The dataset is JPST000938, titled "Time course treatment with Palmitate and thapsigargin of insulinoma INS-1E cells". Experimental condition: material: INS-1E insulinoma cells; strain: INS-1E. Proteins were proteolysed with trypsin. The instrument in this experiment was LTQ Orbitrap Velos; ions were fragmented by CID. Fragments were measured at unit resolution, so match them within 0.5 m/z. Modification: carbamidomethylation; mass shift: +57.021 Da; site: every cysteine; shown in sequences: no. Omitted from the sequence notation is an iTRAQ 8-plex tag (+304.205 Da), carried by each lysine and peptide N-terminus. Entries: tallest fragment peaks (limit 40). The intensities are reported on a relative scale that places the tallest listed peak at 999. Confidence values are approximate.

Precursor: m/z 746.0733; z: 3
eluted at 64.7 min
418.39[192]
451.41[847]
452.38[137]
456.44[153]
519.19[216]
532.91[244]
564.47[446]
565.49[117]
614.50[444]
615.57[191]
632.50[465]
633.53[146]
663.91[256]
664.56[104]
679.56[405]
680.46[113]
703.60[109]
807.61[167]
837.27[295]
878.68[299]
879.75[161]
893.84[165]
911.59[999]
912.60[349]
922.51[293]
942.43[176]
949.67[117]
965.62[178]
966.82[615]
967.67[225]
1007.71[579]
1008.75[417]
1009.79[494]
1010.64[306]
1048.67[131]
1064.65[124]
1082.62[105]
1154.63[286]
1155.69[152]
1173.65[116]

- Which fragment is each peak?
  451.41: y1, 1007.71: b6, 632.50: b3, 564.47: y2, 614.50: b3-H2O, 1008.75: b6 isotope, 679.56: y3, 878.68: b5, 837.27: b11^2, 922.51: y5, 1154.63: b7, 532.91: y6-H2O^2, 418.39: b1, 807.61: y4, 893.84: b12^2, 879.75: b5 isotope, 1155.69: b7 isotope, 633.53: b3 isotope, 452.38: y1 isotope, 1064.65: y6-H2O, 565.49: y2 isotope, 680.46: y3 isotope, 703.60: a4, 1082.62: y6

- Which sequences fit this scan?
  * LTLVFEFCDQDLK 0.99

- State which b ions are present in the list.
  b1, b3, b5, b6, b7, b11 and b12.

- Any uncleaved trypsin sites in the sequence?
  No.

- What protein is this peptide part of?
  Cyclin-dependent kinase 5 (Cdk5, Q03114, Rattus norvegicus), residues 76 to 88.

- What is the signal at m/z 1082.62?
  Ion: y6. m/z: 1082.62. Corresponds to the last 6 residues (CDQDLK), charge 1+.